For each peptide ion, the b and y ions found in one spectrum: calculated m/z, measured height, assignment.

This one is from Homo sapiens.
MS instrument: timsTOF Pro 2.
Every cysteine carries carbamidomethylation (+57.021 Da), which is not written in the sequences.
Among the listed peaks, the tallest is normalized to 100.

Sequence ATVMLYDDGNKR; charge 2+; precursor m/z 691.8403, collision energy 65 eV
173.0921 ... 21.6 <b2>
175.1190 ... 13.0 <y1>
272.1605 ... 46.5 <b3>
303.2139 ... 16.6 <y2>
403.2010 ... 13.8 <b4>
474.2783 ... 100.0 <y4>
516.2850 ... 16.1 <b5>
589.3052 ... 71.7 <y5>
704.3322 ... 40.5 <y6>
867.3955 ... 40.5 <y7>
980.4796 ... 41.8 <y8>
1111.5200 ... 42.3 <y9>
1210.5885 ... 24.2 <y10>

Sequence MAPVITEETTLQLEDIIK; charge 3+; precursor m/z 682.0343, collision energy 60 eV
187.1441 ... 33.0 <y3(2+)>
203.0849 ... 33.5 <b2>
260.1969 ... 34.0 <y2>
300.1376 ... 25.5 <b3>
373.2809 ... 38.0 <y3>
399.2061 ... 31.5 <b4>
488.3079 ... 26.5 <y4>
512.2901 ... 27.0 <b5>
613.3378 ... 42.5 <b6>
617.3505 ... 100.0 <y5>
730.4345 ... 57.0 <y6>
742.3804 ... 19.0 <b7>
858.4931 ... 52.5 <y7>
871.4230 ... 20.5 <b8>
971.5771 ... 19.5 <y8>
1072.6249 ... 4.5 <y9>
1173.6725 ... 35.5 <y10>
1302.7151 ... 20.5 <y11>
1427.7450 ... 10.0 <b13>
1431.7577 ... 10.0 <y12>
1532.8054 ... 24.0 <y13>

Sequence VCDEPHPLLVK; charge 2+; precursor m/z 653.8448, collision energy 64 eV
246.1812 ... 61.5 <y2>
260.1064 ... 44.2 <b2>
359.2653 ... 54.8 <y3>
375.1333 ... 8.7 <b3>
472.3493 ... 55.8 <y4>
504.1759 ... 36.5 <b4>
569.4021 ... 100.0 <y5>
706.4610 ... 44.2 <y6>
738.2875 ... 49.0 <b6>
803.5138 ... 57.7 <y7>
932.5564 ... 32.7 <y8>
948.4244 ... 31.7 <b8>
1047.5834 ... 89.4 <y9>
1061.5084 ... 34.6 <b9>
1207.6140 ... 49.0 <y10>

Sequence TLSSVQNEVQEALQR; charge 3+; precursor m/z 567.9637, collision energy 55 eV
175.1190 ... 19.8 <y1>
215.1390 ... 29.2 <b2>
302.1711 ... 17.0 <b3>
303.1775 ... 46.5 <y2>
389.2031 ... 25.7 <b4>
416.2616 ... 36.1 <y3>
487.2987 ... 69.1 <y4>
488.2715 ... 25.3 <b5>
616.3301 ... 63.2 <b6>
616.3413 ... 70.1 <y5>
730.3730 ... 9.0 <b7>
744.3761 ... 37.8 <y13(2+)>
744.3999 ... 100.0 <y6>
843.4683 ... 33.7 <y7>
859.4156 ... 10.4 <b8>
972.5109 ... 23.6 <y8>
1086.5426 ... 36.8 <b10>
1086.5538 ... 3.5 <y9>
1214.6124 ... 16.3 <y10>
1313.6808 ... 13.2 <y11>

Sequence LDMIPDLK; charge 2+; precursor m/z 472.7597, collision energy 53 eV
229.1183 ... 100.0 <b2>
260.1969 ... 86.2 <y2>
360.1588 ... 42.7 <b3>
375.2238 ... 26.8 <y3>
472.2766 ... 33.3 <y4>
585.3607 ... 46.4 <y5>

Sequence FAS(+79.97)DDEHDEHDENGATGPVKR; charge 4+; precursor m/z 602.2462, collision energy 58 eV
175.1190 ... 26.3 <y1>
250.1712 ... 24.5 <y4(2+)>
303.2139 ... 43.3 <y2>
402.2823 ... 22.7 <y3>
499.3351 ... 100.0 <y4>
501.1381 ... 23.8 <b4>
556.3566 ... 62.5 <y5>
657.4042 ... 54.9 <y6>
728.4413 ... 24.5 <y7>
762.8555 ... 24.9 <y14(2+)>
785.4628 ... 7.6 <y8>
811.2574 ... 15.5 <b13(2+)>
831.3849 ... 15.5 <y15(2+)>
882.2665 ... 15.2 <b7>
895.9062 ... 35.4 <y16(2+)>
899.5057 ... 39.7 <y9>
1028.5483 ... 19.9 <y10>
1143.5753 ... 19.1 <y11>
1280.6342 ... 12.3 <y12>

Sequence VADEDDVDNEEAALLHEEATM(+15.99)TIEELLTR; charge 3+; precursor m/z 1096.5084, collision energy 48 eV
171.1128 ... 79.3 <b2>
175.1190 ... 66.3 <y1>
276.1666 ... 48.9 <y2>
286.1397 ... 71.7 <b3>
389.2507 ... 45.7 <y3>
415.1823 ... 68.5 <b4>
502.3347 ... 72.8 <y4>
530.2093 ... 34.8 <b5>
631.3774 ... 100.0 <y5>
645.2362 ... 57.6 <b6>
711.8609 ... 84.8 <y12(2+)>
744.3046 ... 79.3 <b7>
760.4199 ... 73.9 <y6>
844.9116 ... 75.0 <y14(2+)>
873.5040 ... 23.9 <y7>
957.9957 ... 42.4 <y16(2+)>
974.5517 ... 39.1 <y8>
993.5142 ... 52.2 <y17(2+)>
1029.0328 ... 33.7 <y18(2+)>
1121.5870 ... 64.1 <y9>
1158.0754 ... 58.7 <y20(2+)>
1222.6348 ... 32.6 <y10>
1264.5527 ... 27.2 <b23(2+)>
1272.6104 ... 20.7 <y22(2+)>
1293.6719 ... 63.0 <y11>
1322.1445 ... 41.3 <y23(2+)>
1379.6580 ... 57.6 <y24(2+)>
1422.7145 ... 58.7 <y12>
1551.7571 ... 14.1 <y13>
1688.8160 ... 20.7 <y14>
1801.9000 ... 22.8 <y15>
1914.9841 ... 23.9 <y16>
1986.0212 ... 9.8 <y17>

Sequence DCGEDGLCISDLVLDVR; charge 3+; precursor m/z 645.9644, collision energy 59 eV
175.1190 ... 51.3 <y1>
274.1874 ... 100.0 <y2>
276.0649 ... 40.5 <b2>
389.2143 ... 26.0 <y3>
462.1289 ... 13.9 <b4>
502.2984 ... 37.4 <y4>
601.3668 ... 27.9 <y5>
634.1773 ... 30.4 <b6>
714.4509 ... 30.4 <y6>
747.2614 ... 29.1 <b7>
829.4778 ... 34.2 <y7>
907.2921 ... 13.3 <b8>
916.5098 ... 35.4 <y8>
1029.5939 ... 24.0 <y9>
1189.6245 ... 15.8 <y10>

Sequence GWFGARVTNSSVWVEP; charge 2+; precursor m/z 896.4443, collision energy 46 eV
116.0706 ... 100.0 <y1>
244.1080 ... 1.9 <b2>
245.1132 ... 1.6 <y2>
344.1816 ... 1.2 <y3>
391.1765 ... 2.5 <b3>
448.1979 ... 1.5 <b4>
519.2350 ... 1.1 <b5>
530.2609 ... 1.6 <y4>
629.3293 ... 1.4 <y5>
675.3362 ... 2.2 <b6>
716.3614 ... 1.1 <y6>
774.4045 ... 1.5 <b7>
875.4523 ... 1.9 <b8>
989.4952 ... 1.3 <b9>
1076.5272 ... 1.0 <b10>
1117.5524 ... 2.1 <y10>
1163.5592 ... 5.0 <b11>
1262.6277 ... 3.4 <b12>
1273.6536 ... 1.0 <y11>
1401.7122 ... 0.5 <y13>
1448.7069 ... 2.4 <b13>
1547.7754 ... 1.4 <b14>
1548.7805 ... 0.9 <y14>
1676.8180 ... 0.8 <b15>

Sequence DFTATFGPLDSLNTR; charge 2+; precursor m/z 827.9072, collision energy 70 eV
175.1190 ... 25.6 <y1>
263.1026 ... 45.7 <b2>
364.1503 ... 50.4 <b3>
435.1874 ... 44.2 <b4>
503.2936 ... 45.0 <y4>
536.2351 ... 7.0 <b5>
590.3256 ... 100.0 <y5>
705.3526 ... 69.0 <y6>
740.3250 ... 38.8 <b7>
818.4366 ... 31.0 <y7>
915.4894 ... 41.1 <y8>
972.5109 ... 27.1 <y9>
1065.4888 ... 55.0 <b10>
1119.5793 ... 63.6 <y10>
1220.6270 ... 54.2 <y11>
1291.6641 ... 39.5 <y12>
1392.7118 ... 23.3 <y13>